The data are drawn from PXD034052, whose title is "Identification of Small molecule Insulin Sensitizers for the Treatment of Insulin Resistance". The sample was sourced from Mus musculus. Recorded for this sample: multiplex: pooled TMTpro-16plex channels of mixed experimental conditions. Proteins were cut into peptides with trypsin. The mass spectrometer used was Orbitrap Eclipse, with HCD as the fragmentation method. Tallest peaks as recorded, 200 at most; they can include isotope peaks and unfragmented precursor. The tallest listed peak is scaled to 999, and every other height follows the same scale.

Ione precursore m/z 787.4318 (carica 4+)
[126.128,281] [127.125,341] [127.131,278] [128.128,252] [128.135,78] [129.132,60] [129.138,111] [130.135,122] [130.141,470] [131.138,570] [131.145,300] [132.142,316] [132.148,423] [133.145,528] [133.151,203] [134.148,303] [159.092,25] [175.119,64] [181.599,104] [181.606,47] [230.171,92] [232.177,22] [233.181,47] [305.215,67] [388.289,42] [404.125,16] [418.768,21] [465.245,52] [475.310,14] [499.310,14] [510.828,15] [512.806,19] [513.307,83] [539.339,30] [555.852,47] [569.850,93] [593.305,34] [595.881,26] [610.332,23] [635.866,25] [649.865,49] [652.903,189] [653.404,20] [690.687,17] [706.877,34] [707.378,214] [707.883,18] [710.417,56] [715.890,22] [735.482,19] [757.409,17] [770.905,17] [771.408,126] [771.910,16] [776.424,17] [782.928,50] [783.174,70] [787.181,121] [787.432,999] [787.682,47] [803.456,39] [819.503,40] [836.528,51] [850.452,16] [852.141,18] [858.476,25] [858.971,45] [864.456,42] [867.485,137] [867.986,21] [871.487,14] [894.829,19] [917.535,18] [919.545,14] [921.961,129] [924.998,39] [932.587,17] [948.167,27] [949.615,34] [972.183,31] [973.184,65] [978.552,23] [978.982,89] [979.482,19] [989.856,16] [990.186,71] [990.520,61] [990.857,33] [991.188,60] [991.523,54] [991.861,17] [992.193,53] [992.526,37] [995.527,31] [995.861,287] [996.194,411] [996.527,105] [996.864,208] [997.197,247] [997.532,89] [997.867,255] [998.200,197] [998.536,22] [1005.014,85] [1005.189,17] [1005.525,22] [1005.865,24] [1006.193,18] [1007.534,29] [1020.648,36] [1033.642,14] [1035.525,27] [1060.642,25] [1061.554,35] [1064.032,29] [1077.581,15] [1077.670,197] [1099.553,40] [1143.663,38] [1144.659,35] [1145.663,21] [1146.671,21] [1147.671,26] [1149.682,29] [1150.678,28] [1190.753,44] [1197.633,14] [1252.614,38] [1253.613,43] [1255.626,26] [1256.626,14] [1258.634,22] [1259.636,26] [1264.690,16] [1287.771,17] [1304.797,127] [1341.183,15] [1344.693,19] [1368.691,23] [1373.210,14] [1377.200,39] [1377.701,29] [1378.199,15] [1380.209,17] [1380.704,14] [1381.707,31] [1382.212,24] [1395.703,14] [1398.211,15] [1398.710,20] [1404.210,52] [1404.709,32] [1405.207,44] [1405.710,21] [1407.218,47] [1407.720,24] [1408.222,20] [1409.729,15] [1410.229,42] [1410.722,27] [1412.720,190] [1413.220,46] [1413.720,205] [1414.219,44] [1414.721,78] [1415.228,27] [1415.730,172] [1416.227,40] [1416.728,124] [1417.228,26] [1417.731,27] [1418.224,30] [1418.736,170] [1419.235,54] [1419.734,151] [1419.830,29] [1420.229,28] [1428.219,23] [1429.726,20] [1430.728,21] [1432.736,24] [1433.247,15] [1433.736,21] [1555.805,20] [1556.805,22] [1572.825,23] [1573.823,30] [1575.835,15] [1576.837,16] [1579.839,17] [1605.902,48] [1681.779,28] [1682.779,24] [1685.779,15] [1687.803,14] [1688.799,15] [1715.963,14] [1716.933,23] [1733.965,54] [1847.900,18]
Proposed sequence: (tmtpro)-C(cam)QK(tmtpro)IC(cam)DQWDNLGALTQK(tmtpro)R
Posterior probability: 99%
Elemental formula: C117[13C]21H227N33[15N]6O39S2; Calculated mass: 3145.6946 Da; Matched intensity: 58%; Bond coverage: 16 of 17; Protein match: Alpha-actinin-1 (Actn1, Q7TPR4); Organism: Mus musculus; Measured neutral mass: 3145.698 Da
Peak identities: 126.128 [tag reporter]; 127.125 [tag reporter]; 127.131 [tag reporter]; 128.128 [tag reporter]; 128.135 [tag reporter]; 129.132 [tag reporter]; 129.138 [tag reporter]; 130.135 [tag reporter]; 130.141 [tag reporter]; 131.138 [tag reporter]; 131.145 [tag reporter]; 132.142 [tag reporter]; 132.148 [tag reporter]; 133.145 [tag reporter]; 133.151 [tag reporter]; 134.148 [tag reporter]; 159.092 [imm W]; 175.119 [y(1)]; 305.215 [whole tag]; 404.125 [internal C(cam)DQ]; 418.768 [y(4)²⁺]; 465.245 [b(1)]; 475.310 [y(5)²⁺]; 510.828 [y(6)²⁺]; 513.307 [b(3)²⁺]; 539.339 [y(7)²⁺]; 569.850 [b(4)²⁺]; 593.305 [b(2)]; 595.881 [y(8)²⁺]; 649.865 [b(5)²⁺]; 652.903 [y(9)²⁺]; 653.404 [y(9)²⁺ iso1]; 707.378 [b(6)²⁺]; 707.883 [b(6)²⁺ iso1]; 710.417 [y(10)²⁺]; 735.482 [y(3)]; 771.408 [b(7)²⁺]; 771.910 [b(7)²⁺ iso1]; 782.928 [prec-H2O⁴⁺]; 783.174 [prec-NH3⁴⁺]; 787.432 [prec⁴⁺]; 787.682 [prec⁴⁺ iso1]; 803.456 [y(11)²⁺]; 819.503 [y(4)-NH3]; 836.528 [y(4)]; 852.141 [y(16)³⁺]; 858.476 [y(12)-H2O²⁺]; 858.971 [y(12)-NH3²⁺]; 867.485 [y(12)²⁺]; 867.986 [y(12)²⁺ iso1]; 894.829 [y(17)³⁺]; 921.961 [b(9)²⁺]; 924.998 [y(13)²⁺]; 932.587 [y(5)-NH3]; 949.615 [y(5)]; 978.982 [b(10)²⁺]; 979.482 [b(10)²⁺ iso1]; 1005.014 [y(14)²⁺]; 1020.648 [y(6)]; 1035.525 [b(11)²⁺]; 1060.642 [y(7)-NH3]; 1061.554 [y(15)²⁺]; 1064.032 [b(12)²⁺]; 1077.670 [y(7)]; 1099.553 [b(13)²⁺]; 1190.753 [y(8)]; 1287.771 [y(9)-NH3]; 1304.797 [y(9)]; 1419.830 [y(10)]; 1605.902 [y(11)]; 1715.963 [y(12)-H2O]; 1716.933 [y(12)-NH3]; 1733.965 [y(12)]